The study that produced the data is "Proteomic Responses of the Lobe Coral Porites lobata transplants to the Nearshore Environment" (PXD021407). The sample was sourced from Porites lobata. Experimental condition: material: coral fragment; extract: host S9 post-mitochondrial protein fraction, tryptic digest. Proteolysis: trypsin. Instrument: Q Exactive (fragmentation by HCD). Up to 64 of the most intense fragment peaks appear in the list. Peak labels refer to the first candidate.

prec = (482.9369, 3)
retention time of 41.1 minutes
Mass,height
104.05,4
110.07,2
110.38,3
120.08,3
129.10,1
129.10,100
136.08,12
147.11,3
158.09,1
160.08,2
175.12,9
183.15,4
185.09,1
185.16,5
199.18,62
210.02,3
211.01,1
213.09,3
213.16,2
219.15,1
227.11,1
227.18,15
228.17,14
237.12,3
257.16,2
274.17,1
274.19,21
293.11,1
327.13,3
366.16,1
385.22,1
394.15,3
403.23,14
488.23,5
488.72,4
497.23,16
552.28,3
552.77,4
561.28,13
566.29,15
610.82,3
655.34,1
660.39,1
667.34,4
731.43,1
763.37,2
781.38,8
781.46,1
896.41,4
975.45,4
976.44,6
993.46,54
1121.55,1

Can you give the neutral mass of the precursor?
It comes to 1445.789 Da, via (m/z − 1.00728) × 3.

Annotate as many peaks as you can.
{"Imm-Y": 136.08, "y_1-NH3": 158.09, "y_1": 175.12, "int PD-CO": 185.09, "int IV-CO": 185.16, "a_2": 199.18, "int PD": 213.09, "int IV": 213.16, "b_2": 227.18, "int VK": 228.17, "y_2-NH3": 257.16, "y_2": 274.19, "int YE": 293.11, "int PDN": 327.13, "y_3-H2O": 385.22, "y_3": 403.23, "y_8-H2O²⁺": 488.23, "y_8-NH3²⁺": 488.72, "y_8²⁺": 497.23, "y_9-H2O²⁺": 552.28, "y_9-NH3²⁺": 552.77, "y_9²⁺": 561.28, "y_4": 566.29, "y_10²⁺": 610.82, "y_5": 667.34, "y_6-H2O": 763.37, "y_6": 781.38, "y_7": 896.41, "y_8-H2O": 975.45, "y_8-NH3": 976.44, "y_8": 993.46, "y_9": 1121.55}

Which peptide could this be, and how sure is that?
LIVKPDNTYEVR [99%]

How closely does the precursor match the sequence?
The computed m/z is 482.9366; the error is therefore +0.7 ppm.

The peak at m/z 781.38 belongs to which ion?
Peak at m/z 781.38, assigned y_6: the last 6 residues (NTYEVR), charge 1+.

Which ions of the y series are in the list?
y1, y2, y3, y4, y5, y6, y7, y8, y9 and y10.